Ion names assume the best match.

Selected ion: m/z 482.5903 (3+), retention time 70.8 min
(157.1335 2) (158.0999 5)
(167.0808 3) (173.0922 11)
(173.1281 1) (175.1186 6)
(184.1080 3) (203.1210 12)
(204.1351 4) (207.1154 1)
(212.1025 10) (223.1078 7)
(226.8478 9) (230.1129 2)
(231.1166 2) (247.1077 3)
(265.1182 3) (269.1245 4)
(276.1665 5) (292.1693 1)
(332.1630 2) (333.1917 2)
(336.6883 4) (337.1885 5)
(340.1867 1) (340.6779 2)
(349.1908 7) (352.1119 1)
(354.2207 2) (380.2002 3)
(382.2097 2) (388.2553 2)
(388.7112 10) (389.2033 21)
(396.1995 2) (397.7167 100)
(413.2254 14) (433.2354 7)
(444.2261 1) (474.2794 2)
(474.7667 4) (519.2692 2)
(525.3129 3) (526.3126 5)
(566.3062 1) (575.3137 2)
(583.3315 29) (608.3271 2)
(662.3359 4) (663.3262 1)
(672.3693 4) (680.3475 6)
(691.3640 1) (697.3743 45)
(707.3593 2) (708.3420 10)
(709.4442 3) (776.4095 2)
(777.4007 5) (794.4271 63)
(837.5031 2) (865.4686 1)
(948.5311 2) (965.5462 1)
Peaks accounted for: 204.14 (y2) | 388.26 (y4) | 525.31 (y5) | 709.44 (y7) | 837.50 (y8) | 965.55 (y9) | 608.33 (y11++) | 231.12 (b2) | 948.53 (y9-NH3) | 474.77 (y9-NH3++) | 203.12 (a2)
Proposed sequence: MVSYQQAIHAIGK
Confidence in the match: fair, 75%

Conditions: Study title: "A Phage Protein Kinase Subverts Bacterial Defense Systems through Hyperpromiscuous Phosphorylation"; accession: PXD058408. Source organism: Escherichia coli. Sample details: material: cells. Proteolysis was carried out with trypsin. Fragmentation method: HCD.